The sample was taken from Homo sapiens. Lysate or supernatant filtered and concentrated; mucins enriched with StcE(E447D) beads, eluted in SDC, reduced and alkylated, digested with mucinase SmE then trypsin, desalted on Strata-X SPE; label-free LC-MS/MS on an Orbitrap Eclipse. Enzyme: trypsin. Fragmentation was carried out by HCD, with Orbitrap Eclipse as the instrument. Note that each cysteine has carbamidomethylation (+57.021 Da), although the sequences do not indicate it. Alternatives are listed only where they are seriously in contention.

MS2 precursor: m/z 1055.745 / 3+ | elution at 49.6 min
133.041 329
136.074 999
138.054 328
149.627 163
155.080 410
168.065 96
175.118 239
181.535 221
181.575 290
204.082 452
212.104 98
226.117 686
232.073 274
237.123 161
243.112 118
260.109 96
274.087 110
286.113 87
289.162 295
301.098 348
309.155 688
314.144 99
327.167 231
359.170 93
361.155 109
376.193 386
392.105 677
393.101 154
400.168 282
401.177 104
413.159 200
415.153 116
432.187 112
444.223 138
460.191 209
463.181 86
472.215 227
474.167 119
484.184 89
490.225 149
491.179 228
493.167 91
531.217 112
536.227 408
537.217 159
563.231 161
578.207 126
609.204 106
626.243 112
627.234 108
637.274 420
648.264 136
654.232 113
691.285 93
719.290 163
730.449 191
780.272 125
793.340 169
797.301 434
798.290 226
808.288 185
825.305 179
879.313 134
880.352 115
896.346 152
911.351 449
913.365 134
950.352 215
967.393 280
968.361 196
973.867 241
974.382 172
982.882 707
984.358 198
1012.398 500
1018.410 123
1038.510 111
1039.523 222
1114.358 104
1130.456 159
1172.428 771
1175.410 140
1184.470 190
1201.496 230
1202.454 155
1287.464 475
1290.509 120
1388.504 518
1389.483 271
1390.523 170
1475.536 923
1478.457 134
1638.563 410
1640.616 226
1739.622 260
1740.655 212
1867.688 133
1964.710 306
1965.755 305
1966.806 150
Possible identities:
1. CACVYNGAAYAPGATYSTDCTNCTCSGGR, probability 99%
PTMs: only the fixed ones
Monoisotopic mass: 3164.2151 Da
Explained intensity: 61%
Backbone bonds with an ion: 24 of 28
Protein's organism: Homo sapiens
Precursor neutral mass: 3164.213 Da
Order taken from the database: C1-A2, N6-G7, G13-A14
Explained peaks: {"133.041": "a1", "136.074": "Imm-Y", "155.080": "internal PG", "175.118": "y1", "204.082": "a2", "226.117": "internal APG", "232.073": "b2", "243.112": "internal NGA", "260.109": "internal CV", "289.162": "y3", "314.144": "internal NGAA", "327.167": "internal PGAT", "359.170": "y4-NH3", "376.193": "y4", "392.105": "b3", "463.181": "a4", "491.179": "b4", "536.227": "y5", "537.217": "internal CVYN", "578.207": "y10-NH3 2+", "626.243": "a5", "637.274": "y6", "654.232": "b5", "780.272": "y7-NH3", "797.301": "y7", "808.288": "b7-NH3", "825.305": "b7", "879.313": "b8-NH3", "896.346": "b8", "911.351": "y8", "950.352": "b9-NH3", "967.393": "b9", "973.867": "y18-H2O 2+", "974.382": "y18-NH3 2+", "982.882": "y18 2+", "1012.398": "y9", "1018.410": "y19 2+", "1130.456": "b10", "1172.428": "y10", "1184.470": "b11-NH3", "1201.496": "b11", "1287.464": "y11", "1388.504": "y12", "1475.536": "y13", "1638.563": "y14", "1739.622": "y15", "1867.688": "y17"}